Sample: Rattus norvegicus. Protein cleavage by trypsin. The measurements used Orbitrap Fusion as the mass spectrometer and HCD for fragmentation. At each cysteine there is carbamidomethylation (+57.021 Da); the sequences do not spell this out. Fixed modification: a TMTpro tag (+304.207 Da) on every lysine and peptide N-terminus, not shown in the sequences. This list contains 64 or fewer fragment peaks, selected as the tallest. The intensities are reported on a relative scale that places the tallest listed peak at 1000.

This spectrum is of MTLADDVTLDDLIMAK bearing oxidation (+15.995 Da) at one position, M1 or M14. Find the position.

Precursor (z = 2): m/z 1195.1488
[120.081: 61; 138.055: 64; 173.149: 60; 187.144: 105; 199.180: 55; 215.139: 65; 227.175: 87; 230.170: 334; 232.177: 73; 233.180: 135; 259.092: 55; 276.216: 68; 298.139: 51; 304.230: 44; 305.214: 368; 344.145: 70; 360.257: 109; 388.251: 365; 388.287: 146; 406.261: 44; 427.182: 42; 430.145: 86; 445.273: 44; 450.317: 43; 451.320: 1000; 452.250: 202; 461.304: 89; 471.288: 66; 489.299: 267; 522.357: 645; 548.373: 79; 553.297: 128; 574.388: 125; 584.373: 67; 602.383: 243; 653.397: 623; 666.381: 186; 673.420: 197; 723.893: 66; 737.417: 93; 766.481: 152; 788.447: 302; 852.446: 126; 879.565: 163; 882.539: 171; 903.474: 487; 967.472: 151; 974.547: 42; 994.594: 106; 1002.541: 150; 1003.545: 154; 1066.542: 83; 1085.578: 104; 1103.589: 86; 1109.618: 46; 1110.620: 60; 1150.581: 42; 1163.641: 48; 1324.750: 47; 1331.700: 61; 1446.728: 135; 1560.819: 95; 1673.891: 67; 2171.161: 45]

When tested against b1 at 452.250, y3 at 653.397 and b3 at 666.381, the placement at M1 holds and the placement at M14 does not. site: M1 | peptide: M(ox)TLADDVTLDDLIMAK.

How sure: confident
Fragment annotation: {"tag ion": 305.214, "int. LDD": 344.145, "y1": 451.320, "b1": 452.250, "b2-CH4SO": 489.299, "y2": 522.357, "b2": 553.297, "b3-CH4SO": 602.383, "y3": 653.397, "b3": 666.381, "b4-CH4SO": 673.420, "b4": 737.417, "y4": 766.481, "b5-CH4SO": 788.447, "b5": 852.446, "y5": 879.565, "b6-CH4SO": 903.474, "b6": 967.472, "y6": 994.594, "b7-CH4SO": 1002.541, "b7-CH4SO M+1": 1003.545, "b7": 1066.542, "b8-CH4SO": 1103.589, "y7": 1109.618, "y7 M+1": 1110.620, "b10-CH4SO": 1331.700, "b11-CH4SO": 1446.728}